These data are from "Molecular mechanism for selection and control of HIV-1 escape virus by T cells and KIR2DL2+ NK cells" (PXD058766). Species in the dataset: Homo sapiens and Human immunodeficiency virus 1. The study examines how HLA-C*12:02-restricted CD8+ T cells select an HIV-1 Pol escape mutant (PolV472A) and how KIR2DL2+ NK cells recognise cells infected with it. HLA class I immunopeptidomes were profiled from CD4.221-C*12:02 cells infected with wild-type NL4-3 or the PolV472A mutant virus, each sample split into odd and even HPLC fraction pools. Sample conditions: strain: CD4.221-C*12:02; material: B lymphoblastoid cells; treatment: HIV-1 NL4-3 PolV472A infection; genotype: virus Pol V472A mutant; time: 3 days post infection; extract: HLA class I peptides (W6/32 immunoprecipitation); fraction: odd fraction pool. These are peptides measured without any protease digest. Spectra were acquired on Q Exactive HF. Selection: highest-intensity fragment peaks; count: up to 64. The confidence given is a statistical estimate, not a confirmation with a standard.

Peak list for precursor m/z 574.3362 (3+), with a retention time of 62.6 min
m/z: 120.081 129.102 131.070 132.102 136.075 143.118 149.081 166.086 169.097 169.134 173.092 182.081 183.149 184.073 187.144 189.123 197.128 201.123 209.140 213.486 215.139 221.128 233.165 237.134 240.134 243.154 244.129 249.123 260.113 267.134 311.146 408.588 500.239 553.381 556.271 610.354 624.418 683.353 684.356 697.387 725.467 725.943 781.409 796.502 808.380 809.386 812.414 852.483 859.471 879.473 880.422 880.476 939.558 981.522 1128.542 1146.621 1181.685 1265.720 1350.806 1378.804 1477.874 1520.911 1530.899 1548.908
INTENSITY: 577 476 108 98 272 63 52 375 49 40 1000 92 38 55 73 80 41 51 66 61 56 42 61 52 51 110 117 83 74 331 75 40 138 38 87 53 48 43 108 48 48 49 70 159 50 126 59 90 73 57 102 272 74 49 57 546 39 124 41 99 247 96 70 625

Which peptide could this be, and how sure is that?
(-17.03)-QKKELSDIALRIVAPG [almost certain]

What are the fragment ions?
* 173.092 = y2
* 240.134 = b2
* 244.129 = y3
* 610.354 = b5
* 697.387 = b6
* 725.467 = y7
* 796.502 = y8
* 812.414 = b7
* 1265.720 = b11
* 1350.806 = a12
* 1378.804 = b12
* 1477.874 = b13
* 1520.911 = a14
* 1530.899 = b14-18
* 1548.908 = b14

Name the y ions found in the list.
y2, y3, y7 and y8.

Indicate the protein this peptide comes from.
Fructose-bisphosphate aldolase C (ALDOC, P09972, Homo sapiens), residues 12 to 27.

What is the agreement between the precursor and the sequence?
Taking 574.3367 as the calculated m/z, the error equals -0.9 ppm.

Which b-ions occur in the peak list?
b2, b5, b6, b7, b11, b12, b13 and b14.